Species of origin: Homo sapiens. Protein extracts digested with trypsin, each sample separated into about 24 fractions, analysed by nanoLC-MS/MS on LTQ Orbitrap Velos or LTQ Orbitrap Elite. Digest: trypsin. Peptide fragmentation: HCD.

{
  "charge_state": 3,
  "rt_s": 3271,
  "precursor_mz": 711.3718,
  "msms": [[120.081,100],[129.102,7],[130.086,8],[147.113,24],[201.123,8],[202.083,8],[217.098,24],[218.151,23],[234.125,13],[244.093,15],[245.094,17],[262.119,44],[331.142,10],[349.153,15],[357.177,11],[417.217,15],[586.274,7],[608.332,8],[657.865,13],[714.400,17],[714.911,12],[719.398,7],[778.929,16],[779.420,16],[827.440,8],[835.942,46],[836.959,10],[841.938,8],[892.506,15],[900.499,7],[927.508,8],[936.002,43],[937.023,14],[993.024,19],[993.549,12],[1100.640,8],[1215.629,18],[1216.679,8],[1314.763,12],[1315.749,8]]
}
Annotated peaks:
147.113	y1 +K
218.151	y2 +A
1215.629	y10
657.865	y11++ +V
714.400	y12++ +L
778.929	y13++ +E
835.942	y14++ +N
936.002	y16++ +SL
993.024	y17++ +N
262.119	b2 +FN
349.153	b3 +S
129.102	y1-H2O
130.086	y1-NH3
201.123	y2-NH3
827.440	y14-NH3++
245.094	b2-NH3
331.142	b3-H2O
234.125	a2
202.083	int(NS)
244.093	int(NE)
357.177	int(LNE)
120.081	Imm-F
Call: FNSLNELVDFYRTTTIAK
How sure: 0.99
Molecular formula: C97H150N24O30 | Theoretical neutral mass: 2131.0950 Da | Share of listed intensity explained: 71% | Observed mass: 2131.094 Da